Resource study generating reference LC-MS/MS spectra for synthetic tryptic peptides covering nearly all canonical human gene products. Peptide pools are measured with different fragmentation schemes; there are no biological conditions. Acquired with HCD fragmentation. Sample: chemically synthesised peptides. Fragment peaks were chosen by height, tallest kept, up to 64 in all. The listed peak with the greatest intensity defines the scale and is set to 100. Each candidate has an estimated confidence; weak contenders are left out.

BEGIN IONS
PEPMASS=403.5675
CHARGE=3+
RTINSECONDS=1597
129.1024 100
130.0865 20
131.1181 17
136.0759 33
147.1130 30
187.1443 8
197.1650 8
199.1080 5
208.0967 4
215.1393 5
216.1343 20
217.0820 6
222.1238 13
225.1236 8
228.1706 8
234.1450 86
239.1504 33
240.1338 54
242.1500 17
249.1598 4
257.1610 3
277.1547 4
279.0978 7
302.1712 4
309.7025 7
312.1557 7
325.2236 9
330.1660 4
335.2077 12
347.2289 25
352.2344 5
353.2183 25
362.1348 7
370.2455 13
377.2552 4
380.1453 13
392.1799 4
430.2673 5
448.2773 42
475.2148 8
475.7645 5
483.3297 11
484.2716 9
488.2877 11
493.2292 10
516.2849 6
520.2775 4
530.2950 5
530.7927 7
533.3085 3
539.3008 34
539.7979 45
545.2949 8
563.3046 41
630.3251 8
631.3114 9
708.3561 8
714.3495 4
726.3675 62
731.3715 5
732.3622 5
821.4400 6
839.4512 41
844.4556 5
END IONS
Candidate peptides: {"LQKIYDTLSK": "very high"}
PTMs: none
Molecular formula: C55H93N13O17
Matched intensity: 76%
Backbone bonds with an ion: 8 of 9
Stretches of unproven order: L1-Q2
Interpreted peaks: 129.1024 [y1-H2O+], 234.1450 [y2+], 726.3675 [y6+], 539.7979 [y9-NH3++], 448.2773 [y4+], 839.4512 [y7+], 563.3046 [y5+], 539.3008 [y9-H2O++], 136.0759 [imm. Y], 147.1130 [y1+], 353.2183 [b3-NH3+], 347.2289 [y3+], 216.1343 [y2-H2O+], 130.0865 [y1-NH3+], 242.1500 [b2+], 370.2455 [b3+], 380.1453 [int YDT], 483.3297 [b4+], 493.2292 [int IYDT], 187.1443 [int TL-CO], 708.3561 [y6-H2O+], 545.2949 [y5-H2O+], 225.1236 [b2-NH3+], 279.0978 [int YD], 312.1557 [int DTL-H2O], 362.1348 [int YDT-H2O], 821.4400 [y7-H2O+], 217.0820 [int DT], 844.4556 [b7-H2O+], 352.2344 [b3-H2O+], 215.1393 [int TL], 475.7645 [y8-NH3++], 430.2673 [y4-H2O+], 302.1712 [int TLS], 520.2775 [int KIYD], 392.1799 [int IYD], 277.1547 [int IY], 330.1660 [int DTL], 249.1598 [int IY-CO], 257.1610 [int QK], 533.3085 [int QKIY]